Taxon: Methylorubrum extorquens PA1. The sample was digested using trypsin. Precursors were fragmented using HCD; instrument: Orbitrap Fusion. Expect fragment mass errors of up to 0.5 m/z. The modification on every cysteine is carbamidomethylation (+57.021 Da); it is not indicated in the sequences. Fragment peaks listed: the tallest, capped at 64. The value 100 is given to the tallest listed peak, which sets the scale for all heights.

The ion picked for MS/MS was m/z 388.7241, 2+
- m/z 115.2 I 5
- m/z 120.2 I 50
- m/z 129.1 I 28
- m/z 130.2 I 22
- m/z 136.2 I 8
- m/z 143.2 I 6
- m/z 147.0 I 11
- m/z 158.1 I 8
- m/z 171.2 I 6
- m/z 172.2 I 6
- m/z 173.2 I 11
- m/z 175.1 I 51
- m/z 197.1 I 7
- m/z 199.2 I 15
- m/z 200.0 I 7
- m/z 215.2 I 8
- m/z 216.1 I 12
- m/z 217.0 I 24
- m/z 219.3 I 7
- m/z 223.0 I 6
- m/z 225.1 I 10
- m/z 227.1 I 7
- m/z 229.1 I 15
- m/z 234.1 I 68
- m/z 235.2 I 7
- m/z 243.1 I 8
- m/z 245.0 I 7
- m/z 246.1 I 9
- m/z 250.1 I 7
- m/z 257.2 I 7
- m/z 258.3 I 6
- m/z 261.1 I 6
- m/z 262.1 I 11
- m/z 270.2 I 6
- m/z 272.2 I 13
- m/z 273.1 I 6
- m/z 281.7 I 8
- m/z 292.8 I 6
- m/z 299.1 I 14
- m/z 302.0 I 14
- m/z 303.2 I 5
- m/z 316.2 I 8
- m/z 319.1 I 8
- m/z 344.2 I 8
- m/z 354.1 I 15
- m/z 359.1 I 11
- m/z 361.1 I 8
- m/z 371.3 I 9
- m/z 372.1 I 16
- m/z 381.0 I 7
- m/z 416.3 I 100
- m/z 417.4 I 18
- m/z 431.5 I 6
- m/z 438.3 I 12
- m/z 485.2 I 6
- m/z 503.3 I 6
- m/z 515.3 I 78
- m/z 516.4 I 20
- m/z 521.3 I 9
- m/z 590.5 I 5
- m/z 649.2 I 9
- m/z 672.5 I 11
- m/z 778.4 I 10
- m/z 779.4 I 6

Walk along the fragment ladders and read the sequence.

Since the precursor at m/z 388.7241 has charge 2+, its neutral mass is 775.434 Da.

y ions: C-terminus first, starting mass water plus a proton (19.018):
y1 175.1: +156.1 = R
y2 246.1: +71.0 = A
y3 359.1: +113.0 = L/I
y4 416.3: +57.2 = G
y5 515.3: +99.0 = V
Beyond the last y ion, up to the whole peptide (MH+): 261.1 = perhaps C(+57.02) + T, or F + N, or M(+15.99) + N (order unknown)

The b ladder begins at 1.007 (a proton) and is read from the N-terminus:
b2 262.1: +261.1 = perhaps C(+57.02) + T, or F + N, or M(+15.99) + N (order unknown)
b3 361.1: +99.0 = V

Sequence with mass gaps: [261.1]VGLAR. Any L could be I.

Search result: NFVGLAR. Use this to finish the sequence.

261.1 = NF (calculated 261.111)
Its calculated mass is 775.434 Da, and the precursor gives 775.434.

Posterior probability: 98%
Matched peaks: 120.2 is imm F, 158.1 is y1-NH3, 175.1 is y1, 229.1 is y2-NH3, 234.1 is a2, 245.0 is b2-NH3, 246.1 is y2, 262.1 is b2, 344.2 is b3-NH3, 359.1 is y3, 361.1 is b3, 416.3 is y4, 417.4 is y4 M+1, 503.3 is a5, 515.3 is y5, 516.4 is y5 M+1